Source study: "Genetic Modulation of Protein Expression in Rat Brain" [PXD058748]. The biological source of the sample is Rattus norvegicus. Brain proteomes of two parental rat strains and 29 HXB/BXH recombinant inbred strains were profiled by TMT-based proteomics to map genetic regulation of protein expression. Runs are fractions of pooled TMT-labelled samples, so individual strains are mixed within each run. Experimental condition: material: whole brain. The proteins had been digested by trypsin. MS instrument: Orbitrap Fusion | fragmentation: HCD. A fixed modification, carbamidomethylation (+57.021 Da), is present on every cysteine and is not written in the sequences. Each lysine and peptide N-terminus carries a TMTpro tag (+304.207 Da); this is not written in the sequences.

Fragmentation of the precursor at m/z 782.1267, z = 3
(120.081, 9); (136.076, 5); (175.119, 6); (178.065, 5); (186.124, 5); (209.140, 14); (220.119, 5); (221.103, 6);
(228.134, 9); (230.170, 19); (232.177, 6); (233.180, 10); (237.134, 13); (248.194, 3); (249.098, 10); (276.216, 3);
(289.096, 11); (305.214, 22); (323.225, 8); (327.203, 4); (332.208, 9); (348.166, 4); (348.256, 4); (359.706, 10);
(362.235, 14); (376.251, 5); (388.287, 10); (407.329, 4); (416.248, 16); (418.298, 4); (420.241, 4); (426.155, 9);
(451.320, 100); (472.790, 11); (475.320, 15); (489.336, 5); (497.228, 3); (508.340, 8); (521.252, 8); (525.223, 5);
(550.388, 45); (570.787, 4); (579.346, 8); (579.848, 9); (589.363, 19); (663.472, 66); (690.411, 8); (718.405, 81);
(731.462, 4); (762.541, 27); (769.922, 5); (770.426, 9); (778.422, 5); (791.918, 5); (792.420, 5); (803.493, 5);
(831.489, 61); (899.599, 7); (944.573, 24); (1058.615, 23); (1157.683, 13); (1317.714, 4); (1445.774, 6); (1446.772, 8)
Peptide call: GLNELLNVCQHVLVK
Posterior probability: 99%
Modified residues: only the fixed ones
Formula: C92[13C]14H180N24[15N]4O28S
Precursor error: -0.5 ppm
Intensity explained: 71%
Bond coverage: 14 of 14
Protein: DNA-directed RNA polymerases I and III subunit RPAC2 (Polr1d, A0A8I6AK96)
Stretches of unproven order: none
Peak identities: y1 (451.32) | b4 (718.41) | y3 (663.47) | b5 (831.49) | y2 (550.39) | y4 (762.54) | b6 (944.57) | b7 (1058.62) | whole tag (305.21) | b3 (589.36) | b2 (475.32) | internal HV-CO (209.14) | b1 (362.24) | b8 (1157.68) | internal HV (237.13) | internal CQ (289.10) | internal LN (228.13) | internal CQH (426.16) | b10 isotope (1446.77) | a4 (690.41) | y5 (899.60) | b10 (1445.77) | b11 2+ isotope (792.42) | b11 2+ (791.92) | a5 (803.49) | internal VCQH (525.22) | b9 (1317.71) | internal LNV (327.20)